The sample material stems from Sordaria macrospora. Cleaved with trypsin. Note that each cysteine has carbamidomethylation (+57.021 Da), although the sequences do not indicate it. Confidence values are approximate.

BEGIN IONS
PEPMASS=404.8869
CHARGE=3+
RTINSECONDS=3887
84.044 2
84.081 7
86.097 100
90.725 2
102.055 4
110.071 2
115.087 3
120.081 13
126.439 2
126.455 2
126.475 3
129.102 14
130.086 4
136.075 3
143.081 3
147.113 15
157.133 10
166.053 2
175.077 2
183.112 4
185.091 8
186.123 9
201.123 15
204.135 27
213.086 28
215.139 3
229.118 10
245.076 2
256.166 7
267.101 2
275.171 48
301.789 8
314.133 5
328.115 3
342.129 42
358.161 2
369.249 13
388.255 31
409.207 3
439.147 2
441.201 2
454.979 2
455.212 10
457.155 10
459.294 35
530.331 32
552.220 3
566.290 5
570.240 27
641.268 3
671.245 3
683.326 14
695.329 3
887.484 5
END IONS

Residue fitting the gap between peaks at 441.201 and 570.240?
Measured gap 129.039 versus residue mass 129.043: a match to glutamate (E).

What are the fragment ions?
- y1 +K, 147.113
- y2 +G, 204.135
- y3 +A, 275.171
- y4 +L, 388.255
- y5 +A, 459.294
- y6 +A, 530.331
- y9 +DEL, 887.484
- b2 +ID, 229.118
- b4 +PD, 441.201
- b5 +E, 570.240
- b6 +L, 683.326
- y1-18, 129.102
- y1-17, 130.086
- y2-18, 186.123
- a2, 201.123
- internal AA-28, 115.087
- internal AA, 143.081
- internal DP-28, 185.091
- internal DP, 213.086
- internal DE, 245.076
- internal LAA, 256.166
- internal DPD, 328.115
- internal PDE, 342.129
- internal DEL, 358.161
- internal LAAL, 369.249
- internal PDEL, 455.212
- internal DPDE, 457.155
- Imm-E-18, 84.044
- Imm-K-17, 84.081
- Imm-L/I, 86.097
- Imm-E, 102.055

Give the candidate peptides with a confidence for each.
IDPDELAALAGK (99%)